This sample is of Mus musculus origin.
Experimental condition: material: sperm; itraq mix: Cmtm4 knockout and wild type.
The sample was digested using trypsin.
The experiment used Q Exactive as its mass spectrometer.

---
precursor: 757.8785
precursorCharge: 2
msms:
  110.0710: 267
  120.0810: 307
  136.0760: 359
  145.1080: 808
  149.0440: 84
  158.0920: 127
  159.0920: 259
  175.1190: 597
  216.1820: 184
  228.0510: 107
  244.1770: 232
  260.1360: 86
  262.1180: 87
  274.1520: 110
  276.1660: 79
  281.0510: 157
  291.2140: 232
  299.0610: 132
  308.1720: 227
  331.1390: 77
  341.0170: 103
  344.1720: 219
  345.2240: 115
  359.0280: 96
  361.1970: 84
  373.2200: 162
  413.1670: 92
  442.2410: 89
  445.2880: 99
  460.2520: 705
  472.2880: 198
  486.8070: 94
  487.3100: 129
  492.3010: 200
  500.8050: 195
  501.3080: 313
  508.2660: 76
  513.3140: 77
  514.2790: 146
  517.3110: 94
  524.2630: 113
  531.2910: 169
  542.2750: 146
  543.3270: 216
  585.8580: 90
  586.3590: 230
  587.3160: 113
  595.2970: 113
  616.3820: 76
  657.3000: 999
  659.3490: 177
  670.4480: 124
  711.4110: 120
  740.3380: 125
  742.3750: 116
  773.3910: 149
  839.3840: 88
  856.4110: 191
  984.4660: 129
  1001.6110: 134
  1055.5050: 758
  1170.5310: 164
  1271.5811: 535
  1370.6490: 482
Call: [iTRAQ4plex]-VTDAQNFSFWR (very strong)
Molecular formula: C67[13C]3H99N18[15N]O19 | Monoisotopic mass: 1513.7436 Da | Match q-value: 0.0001 | Protein's organism: Mus musculus | Precursor neutral mass: 1513.742 Da | Order not shown by the fragments: none
Fragment assignments:
145.1080,tag ion
1055.5050,y8
460.2520,b3
175.1190,y1
1271.5811,y10
120.0810,imm. F
159.0920,imm. W
244.1770,b1
344.1720,y2-NH3
856.4110,y6
216.1820,a1
659.3490,b5
531.2910,b4
1170.5310,y9
773.3910,b6
984.4660,y7
158.0920,y1-NH3
742.3750,y5
345.2240,b2
595.2970,y4
442.2410,b3-H2O
839.3840,y6-NH3
262.1180,internal NF
361.1970,y2
508.2660,y3